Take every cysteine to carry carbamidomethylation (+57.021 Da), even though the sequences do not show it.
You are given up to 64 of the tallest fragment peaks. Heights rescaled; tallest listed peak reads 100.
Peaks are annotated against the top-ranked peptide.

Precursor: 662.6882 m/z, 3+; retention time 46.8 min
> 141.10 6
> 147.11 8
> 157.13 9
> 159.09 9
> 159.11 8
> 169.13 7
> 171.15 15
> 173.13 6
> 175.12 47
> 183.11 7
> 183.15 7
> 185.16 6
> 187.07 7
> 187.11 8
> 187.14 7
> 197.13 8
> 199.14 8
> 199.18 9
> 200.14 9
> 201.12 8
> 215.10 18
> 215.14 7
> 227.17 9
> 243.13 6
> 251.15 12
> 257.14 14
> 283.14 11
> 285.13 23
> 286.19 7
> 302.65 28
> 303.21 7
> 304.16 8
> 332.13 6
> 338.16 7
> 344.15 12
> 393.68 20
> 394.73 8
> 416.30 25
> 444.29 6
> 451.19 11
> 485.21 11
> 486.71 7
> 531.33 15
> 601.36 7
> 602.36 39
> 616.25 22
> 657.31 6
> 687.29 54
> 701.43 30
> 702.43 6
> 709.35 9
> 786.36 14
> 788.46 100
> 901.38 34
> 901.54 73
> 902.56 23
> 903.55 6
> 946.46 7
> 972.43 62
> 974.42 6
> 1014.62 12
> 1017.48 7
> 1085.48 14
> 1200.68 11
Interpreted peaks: 175.12 is y(1), 303.21 is y(2), 416.30 is y(3), 531.33 is y(4), 602.36 is y(5), 701.43 is y(6), 788.46 is y(7), 394.73 is y(7)(2+), 901.54 is y(8), 1014.62 is y(9), 1200.68 is y(11), 285.13 is b(2), 485.21 is b(4), 616.25 is b(5), 687.29 is b(6), 344.15 is b(6)(2+), 786.36 is b(7), 393.68 is b(7)(2+), 901.38 is b(8), 451.19 is b(8)(2+), 972.43 is b(9), 486.71 is b(9)(2+), 286.19 is y(2)-NH3, 200.14 is y(3)-NH3(2+), 338.16 is b(3)-H2O, 257.14 is a(2), 159.11 is int(SV-CO), 173.13 is int(LS-CO), 183.11 is int(LS-H2O), 187.07 is int(DA), 187.11 is int(SV), 199.18 is int(IL-CO), 201.12 is int(LS), 215.10 is int(VD), 227.17 is int(IL), 332.13 is int(AEM)
Peptide: HFAEMAVDAILSVADIKR
Chance of being right: 0.99
Not ruled out: none
Modifications: none; Calculated mass: 1985.0404 Da; Mass error: +1.2 ppm; Matched intensity: 75%; Backbone bonds with an ion: 15 of 17; Protein's organism: Echinococcus multilocularis; Observed mass: 1985.043 Da; Residues whose order the peaks leave open: H1-F2, A3-E4

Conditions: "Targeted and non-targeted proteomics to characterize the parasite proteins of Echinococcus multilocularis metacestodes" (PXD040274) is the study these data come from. The sample material stems from Echinococcus multilocularis. Sample details: material: metacestode vesicle tissue; method: nanoLC C18, Q Exactive, data-dependent label-free. Enzyme: trypsin. MS/MS fragmentation: HCD.